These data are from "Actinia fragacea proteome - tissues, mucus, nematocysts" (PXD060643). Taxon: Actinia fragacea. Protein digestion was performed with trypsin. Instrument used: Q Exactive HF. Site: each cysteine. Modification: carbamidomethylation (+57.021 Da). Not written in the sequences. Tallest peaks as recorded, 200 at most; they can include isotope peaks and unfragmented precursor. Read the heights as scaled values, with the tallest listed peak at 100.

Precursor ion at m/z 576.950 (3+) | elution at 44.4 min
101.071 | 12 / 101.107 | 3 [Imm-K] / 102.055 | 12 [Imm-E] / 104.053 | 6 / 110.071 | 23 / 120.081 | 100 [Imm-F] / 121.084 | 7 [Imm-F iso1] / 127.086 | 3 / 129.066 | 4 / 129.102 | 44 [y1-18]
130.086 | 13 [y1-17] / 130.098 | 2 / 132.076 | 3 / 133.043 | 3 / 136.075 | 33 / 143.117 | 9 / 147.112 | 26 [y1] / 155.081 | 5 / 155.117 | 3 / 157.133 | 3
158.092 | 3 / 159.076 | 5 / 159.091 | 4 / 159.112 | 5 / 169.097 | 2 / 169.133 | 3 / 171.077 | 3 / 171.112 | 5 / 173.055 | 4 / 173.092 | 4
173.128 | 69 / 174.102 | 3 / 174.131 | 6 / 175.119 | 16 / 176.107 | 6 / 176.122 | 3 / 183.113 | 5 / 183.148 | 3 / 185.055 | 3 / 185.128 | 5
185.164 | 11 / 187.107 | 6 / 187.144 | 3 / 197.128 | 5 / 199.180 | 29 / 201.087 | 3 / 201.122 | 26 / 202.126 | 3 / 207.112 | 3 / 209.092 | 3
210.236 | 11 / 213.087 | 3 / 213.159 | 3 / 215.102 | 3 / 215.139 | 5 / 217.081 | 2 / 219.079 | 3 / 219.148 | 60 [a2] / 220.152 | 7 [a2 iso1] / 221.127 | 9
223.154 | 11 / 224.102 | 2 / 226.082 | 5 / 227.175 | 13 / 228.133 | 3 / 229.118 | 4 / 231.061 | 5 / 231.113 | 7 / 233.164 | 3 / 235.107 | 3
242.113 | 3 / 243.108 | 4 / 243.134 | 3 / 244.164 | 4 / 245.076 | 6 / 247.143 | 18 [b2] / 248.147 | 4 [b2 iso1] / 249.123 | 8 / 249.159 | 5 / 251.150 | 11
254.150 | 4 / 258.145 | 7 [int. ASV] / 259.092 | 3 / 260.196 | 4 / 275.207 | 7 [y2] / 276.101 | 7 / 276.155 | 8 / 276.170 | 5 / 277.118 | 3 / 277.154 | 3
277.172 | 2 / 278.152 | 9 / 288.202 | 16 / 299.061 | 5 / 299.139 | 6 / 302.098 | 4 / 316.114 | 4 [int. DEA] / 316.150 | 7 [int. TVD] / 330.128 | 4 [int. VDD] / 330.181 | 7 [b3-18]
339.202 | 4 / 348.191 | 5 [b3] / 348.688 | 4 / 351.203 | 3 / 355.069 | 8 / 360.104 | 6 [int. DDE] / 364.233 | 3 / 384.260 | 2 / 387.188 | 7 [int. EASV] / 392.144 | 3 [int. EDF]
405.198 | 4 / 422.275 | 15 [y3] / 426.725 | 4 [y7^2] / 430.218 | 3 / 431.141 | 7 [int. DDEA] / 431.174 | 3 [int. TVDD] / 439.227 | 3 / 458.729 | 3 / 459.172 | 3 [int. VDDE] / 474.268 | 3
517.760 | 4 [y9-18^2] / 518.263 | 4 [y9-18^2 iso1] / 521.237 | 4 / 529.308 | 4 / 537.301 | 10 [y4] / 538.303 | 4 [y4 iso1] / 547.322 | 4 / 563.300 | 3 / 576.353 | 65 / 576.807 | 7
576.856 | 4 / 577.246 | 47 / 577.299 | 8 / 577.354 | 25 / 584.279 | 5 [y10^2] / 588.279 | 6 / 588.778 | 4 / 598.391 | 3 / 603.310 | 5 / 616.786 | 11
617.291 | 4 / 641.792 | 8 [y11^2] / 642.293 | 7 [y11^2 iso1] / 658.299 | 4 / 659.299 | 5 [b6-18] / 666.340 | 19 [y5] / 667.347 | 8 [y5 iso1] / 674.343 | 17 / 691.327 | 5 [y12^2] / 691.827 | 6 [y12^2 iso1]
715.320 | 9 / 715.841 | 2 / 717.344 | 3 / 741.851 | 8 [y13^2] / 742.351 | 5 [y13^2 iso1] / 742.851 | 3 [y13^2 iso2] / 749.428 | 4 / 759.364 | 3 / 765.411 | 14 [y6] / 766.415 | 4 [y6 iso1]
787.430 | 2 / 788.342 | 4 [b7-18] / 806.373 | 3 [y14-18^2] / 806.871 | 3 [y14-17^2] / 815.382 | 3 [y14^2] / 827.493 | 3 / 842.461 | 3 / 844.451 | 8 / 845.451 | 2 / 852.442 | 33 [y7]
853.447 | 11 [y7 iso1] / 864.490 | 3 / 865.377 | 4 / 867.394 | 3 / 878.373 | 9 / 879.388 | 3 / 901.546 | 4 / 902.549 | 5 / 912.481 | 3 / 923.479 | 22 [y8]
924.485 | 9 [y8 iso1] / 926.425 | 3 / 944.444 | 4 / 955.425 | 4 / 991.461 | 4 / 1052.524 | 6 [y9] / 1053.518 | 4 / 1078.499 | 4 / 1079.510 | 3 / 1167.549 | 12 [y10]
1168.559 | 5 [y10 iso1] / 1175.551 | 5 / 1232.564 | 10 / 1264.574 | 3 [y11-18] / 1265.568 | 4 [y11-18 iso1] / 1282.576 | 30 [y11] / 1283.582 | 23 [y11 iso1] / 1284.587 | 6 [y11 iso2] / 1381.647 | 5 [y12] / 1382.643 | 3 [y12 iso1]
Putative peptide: VFTVDDEASVEDFKK, probability 0.99
Modifications: none | Bonds covered: 14 of 14 | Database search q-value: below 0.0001 | Neutral mass: 1727.828 Da